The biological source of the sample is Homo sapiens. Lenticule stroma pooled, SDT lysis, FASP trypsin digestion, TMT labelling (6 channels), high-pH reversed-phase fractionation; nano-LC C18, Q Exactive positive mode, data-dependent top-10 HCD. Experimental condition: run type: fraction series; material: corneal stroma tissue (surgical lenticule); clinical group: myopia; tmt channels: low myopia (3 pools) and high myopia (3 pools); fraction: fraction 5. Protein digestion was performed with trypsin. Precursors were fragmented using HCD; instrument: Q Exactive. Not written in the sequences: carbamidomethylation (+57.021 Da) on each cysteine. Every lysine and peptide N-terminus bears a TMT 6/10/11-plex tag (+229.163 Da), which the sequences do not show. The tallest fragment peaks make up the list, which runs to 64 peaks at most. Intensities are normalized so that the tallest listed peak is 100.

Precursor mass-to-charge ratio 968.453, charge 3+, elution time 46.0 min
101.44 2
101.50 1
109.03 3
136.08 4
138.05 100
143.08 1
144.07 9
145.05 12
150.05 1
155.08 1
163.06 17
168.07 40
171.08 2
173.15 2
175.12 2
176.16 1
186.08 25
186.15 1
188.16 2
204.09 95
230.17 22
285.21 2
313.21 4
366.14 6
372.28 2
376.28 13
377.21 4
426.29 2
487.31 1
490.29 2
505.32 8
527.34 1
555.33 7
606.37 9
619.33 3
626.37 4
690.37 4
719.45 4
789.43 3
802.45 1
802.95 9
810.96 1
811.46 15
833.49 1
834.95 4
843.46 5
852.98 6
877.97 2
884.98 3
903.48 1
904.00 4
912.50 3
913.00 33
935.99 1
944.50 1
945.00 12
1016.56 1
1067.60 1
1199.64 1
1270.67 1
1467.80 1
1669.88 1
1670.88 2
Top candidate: M(+15.99)LEAYN(+1216.42)LTEK picked at isotope +1 [highly likely, 90%]
Backbone bonds with an ion: 9 of 9
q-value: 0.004
Protein: Collagen alpha-1(XII) chain (COL12A1, Q99715)
Location: 2523-2532
Species: Homo sapiens
Residues the ladder does not order: none
Explained peaks:
ion	m/z
y1	376.28
y2	505.32
y3	606.37
y4	719.45
y5	833.49
y7	1067.60
b1	377.21
b2	490.29
b3	619.33
b4	690.37
y2-18	487.31
b2-64	426.29
b3-64	555.33
b4-64	626.37
b5-64	789.43
b6-64	903.48
b7-64	1016.56
oxonium HexNAc fragment	138.05
oxonium HexNAc fragment	144.07
oxonium HexNAc-2H2O	168.07
oxonium HexNAc-H2O	186.08
oxonium HexNAc	204.09
oxonium HexHexNAc	366.14
Y0(2+)	843.46
Y1(2+)	945.00
immonium Y	136.08
tag ion	230.17